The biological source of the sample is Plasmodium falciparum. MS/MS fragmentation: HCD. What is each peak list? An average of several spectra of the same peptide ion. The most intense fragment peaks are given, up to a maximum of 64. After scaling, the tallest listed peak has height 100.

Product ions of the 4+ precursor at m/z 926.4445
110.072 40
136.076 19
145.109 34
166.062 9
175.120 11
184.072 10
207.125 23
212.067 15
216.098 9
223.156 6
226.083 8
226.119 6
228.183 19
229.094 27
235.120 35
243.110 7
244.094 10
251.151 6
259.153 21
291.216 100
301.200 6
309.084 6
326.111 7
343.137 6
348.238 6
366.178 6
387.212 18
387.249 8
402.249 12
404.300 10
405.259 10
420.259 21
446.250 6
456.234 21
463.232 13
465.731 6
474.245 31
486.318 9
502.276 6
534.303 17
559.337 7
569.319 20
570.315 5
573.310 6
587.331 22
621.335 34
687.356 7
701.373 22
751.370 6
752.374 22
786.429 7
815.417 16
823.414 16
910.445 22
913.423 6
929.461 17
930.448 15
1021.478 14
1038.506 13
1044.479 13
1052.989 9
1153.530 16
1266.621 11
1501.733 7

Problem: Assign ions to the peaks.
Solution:
291.216 → y1 +K(itraq4)
420.259 → y2 +E
534.303 → y3 +N
621.335 → y4 +S
752.374 → y5 +M
823.414 → y6 +A
910.445 → y7 +S
1038.506 → y8 +Q
1153.530 → y9 +D
1266.621 → y10 +L
259.153 → b1 +(itraq4)-N
387.212 → b2 +Q
474.245 → b3 +S
587.331 → b4 +I
701.373 → b5 +N
815.417 → b6 +N
929.461 → b7 +N
402.249 → y2-H2O
1021.478 → y8-NH3
456.234 → b3-H2O
569.319 → b4-H2O
446.250 → a3
559.337 → a4
207.125 → internal PH-CO
216.098 → internal QS
223.156 → internal HL-CO
226.083 → internal NE-H2O
229.094 → internal NN
235.120 → internal PH
244.094 → internal NE
251.151 → internal HL
343.137 → internal NNN
366.178 → internal HLD
387.249 → internal K(itraq4)N
463.232 → internal PHLD
486.318 → internal K(itraq4)NV
502.276 → internal DK(itraq4)N
573.310 → internal NADK(itraq4)
110.072 → imm(H)
145.109 → intact tag
570.315 → b4-H2O iso1

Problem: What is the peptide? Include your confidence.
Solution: {"(itraq4)-NQSINNNMNNENADK(itraq4)NVPHLDQSAMSNEK(itraq4)": "99%"}

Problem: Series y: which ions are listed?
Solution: y1, y2, y3, y4, y5, y6, y7, y8, y9 and y10.

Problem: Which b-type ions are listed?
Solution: b1, b2, b3, b4, b5, b6 and b7.

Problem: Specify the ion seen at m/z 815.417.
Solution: For m/z 815.417, the assignment is b6: the first 6 residues (NQSINN), charge 1+.